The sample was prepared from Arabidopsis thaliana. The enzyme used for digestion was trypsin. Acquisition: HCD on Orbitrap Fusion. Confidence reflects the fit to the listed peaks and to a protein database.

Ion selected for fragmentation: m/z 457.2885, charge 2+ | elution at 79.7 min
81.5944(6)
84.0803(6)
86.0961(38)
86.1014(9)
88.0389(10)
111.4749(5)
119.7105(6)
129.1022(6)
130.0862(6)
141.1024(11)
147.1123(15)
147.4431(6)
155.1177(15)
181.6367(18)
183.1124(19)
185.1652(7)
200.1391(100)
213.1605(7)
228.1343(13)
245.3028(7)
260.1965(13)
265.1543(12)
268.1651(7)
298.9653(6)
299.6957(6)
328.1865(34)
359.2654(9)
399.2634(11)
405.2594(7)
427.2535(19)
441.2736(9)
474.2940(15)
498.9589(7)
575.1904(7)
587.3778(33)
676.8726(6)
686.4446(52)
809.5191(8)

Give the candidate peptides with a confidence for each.
* NIVLDVIK [0.99]

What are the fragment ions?
a2 (200.1391), y6 (686.4446), immonium L/I (86.0961), int. VLD (328.1865), y5 (587.3778), int. VLDV (427.2535), y1 (147.1123), y4 (474.2940), y2 (260.1965), b2 (228.1343), immonium D (88.0389), int. IVLD (441.2736), y3 (359.2654), int. IV-CO (185.1652), int. IV (213.1605), immonium K-NH3 (84.0803), y1-NH3 (130.0862), y1-H2O (129.1022)

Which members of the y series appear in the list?
y1, y2, y3, y4, y5 and y6.

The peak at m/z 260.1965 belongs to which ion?
What appears at m/z 260.1965 is y2, namely the last 2 residues (IK), charge 1+.